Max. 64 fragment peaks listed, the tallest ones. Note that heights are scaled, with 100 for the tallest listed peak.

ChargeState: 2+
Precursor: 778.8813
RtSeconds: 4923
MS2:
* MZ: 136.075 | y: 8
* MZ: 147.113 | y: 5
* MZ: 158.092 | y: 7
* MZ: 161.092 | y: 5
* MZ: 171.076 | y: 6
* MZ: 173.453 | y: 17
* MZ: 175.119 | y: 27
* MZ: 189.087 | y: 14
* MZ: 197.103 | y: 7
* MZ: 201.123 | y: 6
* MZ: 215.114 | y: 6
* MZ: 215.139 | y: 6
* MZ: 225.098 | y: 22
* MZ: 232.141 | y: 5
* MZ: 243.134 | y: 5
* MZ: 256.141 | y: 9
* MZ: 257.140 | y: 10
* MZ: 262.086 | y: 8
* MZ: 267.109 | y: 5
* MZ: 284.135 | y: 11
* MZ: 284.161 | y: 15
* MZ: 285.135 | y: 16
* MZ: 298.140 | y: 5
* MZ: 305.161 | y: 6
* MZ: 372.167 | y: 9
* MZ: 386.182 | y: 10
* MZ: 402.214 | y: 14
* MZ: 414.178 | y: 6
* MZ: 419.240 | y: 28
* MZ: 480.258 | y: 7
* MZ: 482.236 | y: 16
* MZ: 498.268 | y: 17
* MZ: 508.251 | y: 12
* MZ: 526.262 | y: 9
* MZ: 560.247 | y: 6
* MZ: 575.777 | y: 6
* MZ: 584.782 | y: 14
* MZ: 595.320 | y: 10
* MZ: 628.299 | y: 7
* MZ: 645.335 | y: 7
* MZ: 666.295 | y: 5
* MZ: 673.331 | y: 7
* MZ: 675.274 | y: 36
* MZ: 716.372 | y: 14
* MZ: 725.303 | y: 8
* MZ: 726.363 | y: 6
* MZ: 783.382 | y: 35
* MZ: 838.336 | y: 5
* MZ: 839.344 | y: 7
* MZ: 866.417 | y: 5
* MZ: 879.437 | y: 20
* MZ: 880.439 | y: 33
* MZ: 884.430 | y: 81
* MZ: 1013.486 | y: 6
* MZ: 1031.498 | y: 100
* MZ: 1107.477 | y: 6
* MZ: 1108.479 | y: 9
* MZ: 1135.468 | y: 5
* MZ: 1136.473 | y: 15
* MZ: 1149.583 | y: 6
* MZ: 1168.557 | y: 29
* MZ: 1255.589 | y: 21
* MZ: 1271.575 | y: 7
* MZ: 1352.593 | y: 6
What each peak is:
* 175.119 = y1 +R
* 232.141 = y2 +G
* 482.236 = y4 +SY
* 595.320 = y5 +I
* 726.363 = y6 +M
* 783.382 = y7 +G
* 884.430 = y8 +T
* 1031.498 = y9 +F
* 1168.557 = y10 +H
* 584.782 = y10 2+
* 1255.589 = y11 +S
* 628.299 = y11 2+
* 189.087 = b2 +ST
* 526.262 = b5 +LSH
* 673.331 = b6 +F
* 158.092 = y1-NH3
* 215.114 = y2-NH3
* 866.417 = y8-H2O
* 1013.486 = y9-H2O
* 575.777 = y10-H2O 2+
* 171.076 = b2-H2O
* 284.161 = b3-H2O
* 508.251 = b5-H2O
* 161.092 = a2
* 498.268 = a5
* 645.335 = a6
* 197.103 = internal SH-CO
* 201.123 = internal LS
* 215.139 = internal TL
* 225.098 = internal SH
* 257.140 = internal HF-CO
* 285.135 = internal HF
* 372.167 = internal SHF
* 386.182 = internal HFT
* 136.075 = Y immonium
Peptide call: STLSHFTGMISYGR (confidence 0.99)
Monoisotopic mass: 1555.7453 Da; Mass error: +1.8 ppm; Backbone bonds with an ion: 11 of 13; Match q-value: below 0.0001; Source protein: Autotransporter beta-domain protein (HMPREF0397_0697, D5RBW2); Protein's organism: Fusobacterium nucleatum; Observed mass: 1555.748 Da; Order not shown by the fragments: S1-T2, S11-Y12

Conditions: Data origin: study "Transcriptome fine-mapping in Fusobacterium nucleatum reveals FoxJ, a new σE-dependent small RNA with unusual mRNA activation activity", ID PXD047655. Species sampled: Fusobacterium nucleatum subsp. nucleatum ATCC 23726. Conditions of this sample: strain: ATCC 23726; material: cells; genome: NZ_CP028109.1. The sample was digested using trypsin. The spectra come from Orbitrap Fusion, and fragmentation was by HCD.